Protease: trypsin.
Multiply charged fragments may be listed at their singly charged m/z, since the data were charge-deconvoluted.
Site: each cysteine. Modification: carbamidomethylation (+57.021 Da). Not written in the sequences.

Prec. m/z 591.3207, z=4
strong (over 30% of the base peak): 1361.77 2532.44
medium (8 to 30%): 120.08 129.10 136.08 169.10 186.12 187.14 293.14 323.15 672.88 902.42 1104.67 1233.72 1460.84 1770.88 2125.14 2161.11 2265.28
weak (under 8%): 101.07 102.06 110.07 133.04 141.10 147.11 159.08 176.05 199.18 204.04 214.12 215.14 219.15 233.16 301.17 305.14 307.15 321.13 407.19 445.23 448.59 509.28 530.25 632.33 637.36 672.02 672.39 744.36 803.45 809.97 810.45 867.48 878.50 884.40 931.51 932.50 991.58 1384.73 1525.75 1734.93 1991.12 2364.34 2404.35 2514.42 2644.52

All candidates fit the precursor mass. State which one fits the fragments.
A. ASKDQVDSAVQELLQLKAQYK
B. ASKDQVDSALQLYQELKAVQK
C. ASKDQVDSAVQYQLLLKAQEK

A, ASKDQVDSAVQELLQLKAQYK. b and y ions matched to peaks: 15 for A, 8 for B and 10 for C.

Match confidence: 0.99
Peak annotations: 101.07 [immonium Q]; 102.06 [immonium E]; 129.10 [y1-H2O]; 136.08 [immonium Y]; 147.11 [y1]; 159.08 [b2]; 407.19 [b8-H2O++]; 509.28 [y4]; 530.25 [b5]; 637.36 [y5]; 672.39 [y11-H2O++]; 672.88 [y11-NH3++]; 744.36 [b7]; 809.97 [y14++]; 867.48 [y15++]; 878.50 [y7]; 884.40 [b9-H2O]; 902.42 [b9]; 991.58 [y8]; 1104.67 [y9]; 1233.72 [y10]; 1361.77 [y11]; 1460.84 [y12]